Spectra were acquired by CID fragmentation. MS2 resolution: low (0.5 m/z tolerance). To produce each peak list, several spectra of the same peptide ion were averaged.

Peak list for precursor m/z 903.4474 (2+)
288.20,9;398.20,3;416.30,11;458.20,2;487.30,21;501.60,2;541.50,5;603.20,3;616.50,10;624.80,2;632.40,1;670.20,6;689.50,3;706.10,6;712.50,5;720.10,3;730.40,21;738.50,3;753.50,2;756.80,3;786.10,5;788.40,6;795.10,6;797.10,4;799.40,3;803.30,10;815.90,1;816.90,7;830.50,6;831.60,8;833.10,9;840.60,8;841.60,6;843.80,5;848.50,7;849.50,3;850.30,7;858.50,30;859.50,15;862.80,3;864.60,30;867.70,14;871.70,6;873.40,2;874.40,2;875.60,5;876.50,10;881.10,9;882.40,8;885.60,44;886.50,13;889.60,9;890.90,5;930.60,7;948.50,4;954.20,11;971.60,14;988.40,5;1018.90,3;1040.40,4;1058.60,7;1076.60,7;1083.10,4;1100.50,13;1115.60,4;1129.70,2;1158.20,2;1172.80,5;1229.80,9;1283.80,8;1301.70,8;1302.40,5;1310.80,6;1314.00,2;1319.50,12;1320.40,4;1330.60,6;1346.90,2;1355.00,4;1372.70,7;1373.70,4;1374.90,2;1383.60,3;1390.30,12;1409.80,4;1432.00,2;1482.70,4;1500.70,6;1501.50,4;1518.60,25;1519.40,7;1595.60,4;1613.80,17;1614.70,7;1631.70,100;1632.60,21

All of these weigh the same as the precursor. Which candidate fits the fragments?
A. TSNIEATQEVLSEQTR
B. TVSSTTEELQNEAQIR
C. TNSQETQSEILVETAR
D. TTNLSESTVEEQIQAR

B, that is, TVSSTTEELQNEAQIR. In terms of matched b and y ions, the counts are 4 for A, 19 for B, 4 for C and 4 for D.

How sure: very strong, 99%
Annotated peaks: 416.30: y(3), 487.30: y(4), 616.50: y(5), 730.40: y(6), 858.50: y(7), 971.60: y(8), 1100.50: y(9), 1229.80: y(10), 1330.60: y(11), 803.30: y(14)^2, 948.50: b(9), 1076.60: b(10), 1319.50: b(12), 1631.70: b(15), 398.20: y(3)-18, 712.50: y(6)-18, 458.20: b(5)-18, 1058.60: b(10)-18, 1301.70: b(12)-18, 1372.70: b(13)-18, 1613.80: b(15)-18, 288.20: b(3) or y(2), 1518.60: b(14) or y(13), 859.50: y(7) 13C, 1320.40: b(12) 13C, 1632.60: b(15) 13C